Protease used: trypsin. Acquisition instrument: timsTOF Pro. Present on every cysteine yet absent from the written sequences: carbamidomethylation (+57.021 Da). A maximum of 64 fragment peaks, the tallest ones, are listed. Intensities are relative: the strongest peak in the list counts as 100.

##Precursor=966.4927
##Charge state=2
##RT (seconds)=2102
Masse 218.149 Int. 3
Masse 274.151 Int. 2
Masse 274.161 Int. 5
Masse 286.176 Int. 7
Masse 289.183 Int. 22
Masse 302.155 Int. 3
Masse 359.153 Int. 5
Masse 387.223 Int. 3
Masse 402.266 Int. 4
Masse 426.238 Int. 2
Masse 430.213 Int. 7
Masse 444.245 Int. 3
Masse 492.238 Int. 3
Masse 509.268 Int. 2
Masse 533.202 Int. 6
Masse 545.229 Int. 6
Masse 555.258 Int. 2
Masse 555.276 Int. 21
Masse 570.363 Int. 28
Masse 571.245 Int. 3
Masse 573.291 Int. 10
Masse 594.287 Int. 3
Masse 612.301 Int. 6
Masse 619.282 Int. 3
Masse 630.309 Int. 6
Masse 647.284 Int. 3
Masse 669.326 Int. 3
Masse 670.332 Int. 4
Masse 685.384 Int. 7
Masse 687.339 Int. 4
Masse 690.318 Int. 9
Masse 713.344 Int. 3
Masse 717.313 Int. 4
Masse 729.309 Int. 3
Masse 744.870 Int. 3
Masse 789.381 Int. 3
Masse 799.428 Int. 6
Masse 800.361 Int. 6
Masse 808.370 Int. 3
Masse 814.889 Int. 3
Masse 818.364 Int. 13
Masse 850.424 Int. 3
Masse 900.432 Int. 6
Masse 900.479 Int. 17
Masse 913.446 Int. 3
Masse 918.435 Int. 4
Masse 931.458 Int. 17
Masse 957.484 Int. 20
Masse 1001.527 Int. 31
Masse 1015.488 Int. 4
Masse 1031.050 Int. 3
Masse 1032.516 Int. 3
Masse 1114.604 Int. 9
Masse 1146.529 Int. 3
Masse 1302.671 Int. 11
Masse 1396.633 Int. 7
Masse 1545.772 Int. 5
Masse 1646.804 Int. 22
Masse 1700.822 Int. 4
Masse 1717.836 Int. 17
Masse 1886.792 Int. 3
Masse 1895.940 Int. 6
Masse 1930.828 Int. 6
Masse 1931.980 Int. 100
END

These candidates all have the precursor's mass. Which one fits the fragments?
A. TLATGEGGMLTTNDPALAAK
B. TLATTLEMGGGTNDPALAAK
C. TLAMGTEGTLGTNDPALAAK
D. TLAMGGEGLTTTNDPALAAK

Candidate A: TLATGEGGMLTTNDPALAAK. b and y ions with a match: 23 for A, 14 for B, 12 for C and 14 for D.

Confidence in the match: confident
Annotated peaks: y2 218.15, y3 289.18, y4 402.27, y6 570.36, y7 685.38, y8 799.43, y9 900.48, y10 1001.53, y11 1114.60, y13 1302.67, y15 2+ 744.87, y16 1545.77, y17 1646.80, y18 1717.84, b3 286.18, b4 387.22, b5 444.25, b6 573.29, b7 630.31, b8 687.34, b9 818.36, b10 931.46, b11 1032.52, y17-H2O 2+ 814.89, y18-NH3 1700.82, y18-H2O 2+ 850.42, b5-H2O 426.24, b6-H2O 555.28, b7-H2O 612.30, b8-H2O 669.33, b9-H2O 800.36, b10-H2O 913.45, precursor-H2O 2+ 957.48, precursor 1931.98, internal GML 302.16, internal ATGE 359.15